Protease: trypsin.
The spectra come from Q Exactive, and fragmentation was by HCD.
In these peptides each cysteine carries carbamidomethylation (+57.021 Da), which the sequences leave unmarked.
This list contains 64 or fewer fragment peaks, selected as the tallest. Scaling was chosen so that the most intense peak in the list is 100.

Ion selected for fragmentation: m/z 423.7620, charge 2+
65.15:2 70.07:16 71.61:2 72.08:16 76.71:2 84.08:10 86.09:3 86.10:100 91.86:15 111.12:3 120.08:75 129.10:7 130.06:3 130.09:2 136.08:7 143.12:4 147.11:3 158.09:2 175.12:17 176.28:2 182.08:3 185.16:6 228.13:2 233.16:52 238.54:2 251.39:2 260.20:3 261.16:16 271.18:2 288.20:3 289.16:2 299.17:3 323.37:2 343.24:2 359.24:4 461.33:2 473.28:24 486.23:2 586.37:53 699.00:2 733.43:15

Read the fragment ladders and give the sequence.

Precursor record: m/z 423.7620 | charge 2+ | neutral mass 845.509 Da.

y ladder from the C-terminus, baseline water + proton = 19.018:
y1 175.12: +156.10 = R
y2 288.20: +113.08 = L/I
y3 359.24: +71.04 = A
y4 473.28: +114.04 = N
y5 586.37: +113.09 = L/I
y6 733.43: +147.06 = F
Going from the last y ion to the whole peptide (MH+): 113.09 = L/I

We match the spectrum to LFLNAIR, calculated mass 845.512 Da. The masses do not tell L from I, so that choice is not read from the ladders.

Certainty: high
Fragment ions:
imm L/I	86.10
imm F	120.08
y5	586.37
a2	233.16
y4	473.28
y1	175.12
b2	261.16
y6	733.43
y3	359.24
internal LNA	299.17
y2	288.20
y1-NH3	158.09
internal LN	228.13
y2-NH3	271.18